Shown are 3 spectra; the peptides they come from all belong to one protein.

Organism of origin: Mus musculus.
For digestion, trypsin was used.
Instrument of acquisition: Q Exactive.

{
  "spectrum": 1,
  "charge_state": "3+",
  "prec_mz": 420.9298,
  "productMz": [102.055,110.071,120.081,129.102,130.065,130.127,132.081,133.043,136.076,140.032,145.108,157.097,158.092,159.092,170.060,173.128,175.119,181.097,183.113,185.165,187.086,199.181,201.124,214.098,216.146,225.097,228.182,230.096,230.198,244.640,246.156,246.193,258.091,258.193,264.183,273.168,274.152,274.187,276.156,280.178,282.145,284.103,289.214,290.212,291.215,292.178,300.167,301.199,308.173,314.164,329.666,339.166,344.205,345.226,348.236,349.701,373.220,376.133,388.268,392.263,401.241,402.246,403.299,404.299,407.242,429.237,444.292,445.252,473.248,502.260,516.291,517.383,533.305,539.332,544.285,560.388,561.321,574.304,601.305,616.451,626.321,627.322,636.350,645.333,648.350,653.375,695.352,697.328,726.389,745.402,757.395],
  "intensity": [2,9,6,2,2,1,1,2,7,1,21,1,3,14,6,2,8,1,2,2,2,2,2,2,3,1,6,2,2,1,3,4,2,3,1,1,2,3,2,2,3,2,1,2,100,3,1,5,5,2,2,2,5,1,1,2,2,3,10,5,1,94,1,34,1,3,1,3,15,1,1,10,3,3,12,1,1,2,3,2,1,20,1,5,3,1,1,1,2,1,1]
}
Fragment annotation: 291.215 is y_1; 404.299 is y_2; 145.108 is intact tag; 627.322 is b_5-18; 473.248 is b_3; 544.285 is b_4; 517.383 is y_3; 645.333 is b_5; 344.205 is b_2; 216.146 is b_1; 445.252 is a_3; 274.187 is y_1-17; 201.124 is internal-TV; 726.389 is b_6-18; 616.451 is y_4; 173.128 is internal-TV-28; 102.055 is imm E; 183.113 is internal-TV-18; 516.291 is a_4
Sequences that fit:
- [+144.1021]-AQEATVLLK[+144.1021] - 99%

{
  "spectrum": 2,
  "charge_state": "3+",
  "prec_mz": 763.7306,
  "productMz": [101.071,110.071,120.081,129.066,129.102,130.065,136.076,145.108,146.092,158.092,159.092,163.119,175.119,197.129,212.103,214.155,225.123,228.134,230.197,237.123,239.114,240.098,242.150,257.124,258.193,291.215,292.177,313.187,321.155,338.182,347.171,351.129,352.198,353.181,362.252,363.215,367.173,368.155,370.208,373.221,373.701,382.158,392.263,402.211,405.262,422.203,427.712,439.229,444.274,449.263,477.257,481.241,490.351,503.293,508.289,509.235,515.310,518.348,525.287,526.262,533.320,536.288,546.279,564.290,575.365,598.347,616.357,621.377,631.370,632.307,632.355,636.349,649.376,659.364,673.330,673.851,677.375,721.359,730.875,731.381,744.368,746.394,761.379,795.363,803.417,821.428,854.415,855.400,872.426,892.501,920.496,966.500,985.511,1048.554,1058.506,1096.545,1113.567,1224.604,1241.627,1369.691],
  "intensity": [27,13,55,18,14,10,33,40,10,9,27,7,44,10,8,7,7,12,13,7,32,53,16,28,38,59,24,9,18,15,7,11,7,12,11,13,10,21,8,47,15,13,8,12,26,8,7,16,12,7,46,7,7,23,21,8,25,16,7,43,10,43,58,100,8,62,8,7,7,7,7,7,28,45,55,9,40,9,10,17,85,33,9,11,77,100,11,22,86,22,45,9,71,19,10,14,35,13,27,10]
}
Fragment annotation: 821.428 is b_7; 564.290 is b_4; 872.426 is y_7; 744.368 is y_6; 803.417 is b_7-18; 985.511 is y_8; 546.279 is b_4-18; 120.081 is imm F; 673.330 is y_5; 477.257 is b_3; 920.496 is b_8; 659.364 is b_5-18; 175.119 is y_1; 526.262 is y_4; 145.108 is intact tag; 677.375 is b_5; 1113.567 is y_9; 746.394 is b_6-18; 136.076 is imm Y; 257.124 is internal-QQ; 649.376 is a_5; 101.071 is imm Q; 1241.627 is y_10; 292.177 is b_1; 892.501 is a_8; 855.400 is y_7-17; 1048.554 is b_9; 321.155 is y_2-17; 242.150 is internal-QL; 439.229 is y_3; 338.182 is y_2; 1096.545 is y_9-17; 363.215 is b_2; 1224.604 is y_10-17; 228.134 is internal-VQ; 854.415 is y_7-18; 1369.691 is y_11; 158.092 is y_1-17; 313.187 is internal-LQA; 509.235 is y_4-17; 422.203 is y_3-17; 370.208 is internal-QQL; 427.712 is y_7-18^2; 347.171 is internal-QAF; 449.263 is a_3; 214.155 is internal-QL-28
Sequences that fit:
- [+144.1021]-FANSLSGVQQQLQAFSTYR - 99%

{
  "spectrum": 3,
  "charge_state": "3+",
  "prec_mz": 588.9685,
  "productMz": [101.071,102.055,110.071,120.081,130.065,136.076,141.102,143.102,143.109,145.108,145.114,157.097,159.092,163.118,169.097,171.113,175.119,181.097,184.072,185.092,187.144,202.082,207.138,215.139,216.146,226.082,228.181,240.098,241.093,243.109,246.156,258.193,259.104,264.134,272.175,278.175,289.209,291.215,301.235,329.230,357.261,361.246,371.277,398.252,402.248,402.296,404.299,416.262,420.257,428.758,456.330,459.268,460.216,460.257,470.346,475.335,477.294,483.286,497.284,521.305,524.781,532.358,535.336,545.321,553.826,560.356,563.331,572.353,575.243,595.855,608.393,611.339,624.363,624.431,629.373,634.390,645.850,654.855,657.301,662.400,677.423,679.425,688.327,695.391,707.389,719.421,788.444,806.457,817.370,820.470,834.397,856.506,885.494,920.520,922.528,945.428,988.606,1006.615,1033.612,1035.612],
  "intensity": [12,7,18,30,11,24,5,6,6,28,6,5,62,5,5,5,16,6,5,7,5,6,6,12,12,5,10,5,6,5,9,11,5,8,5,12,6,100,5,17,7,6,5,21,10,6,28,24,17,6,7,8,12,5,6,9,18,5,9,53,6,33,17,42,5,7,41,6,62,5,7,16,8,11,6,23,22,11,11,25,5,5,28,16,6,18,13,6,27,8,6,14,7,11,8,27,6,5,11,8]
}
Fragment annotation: 291.215 is y_1; 575.243 is b_4; 159.092 is imm W; 521.305 is y_3; 145.108 is intact tag; 688.327 is b_5; 945.428 is b_7; 817.370 is b_6; 634.390 is y_4; 420.257 is y_2; 460.216 is b_3; 101.071 is imm Q; 402.248 is y_2-18; 246.156 is a_1; 820.470 is y_5; 102.055 is imm E
Sequences that fit:
- [+144.1021]-EADDLEQWITEK[+144.1021] - 99%

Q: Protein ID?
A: Spectrin beta chain, erythrocytic (Sptb, P15508).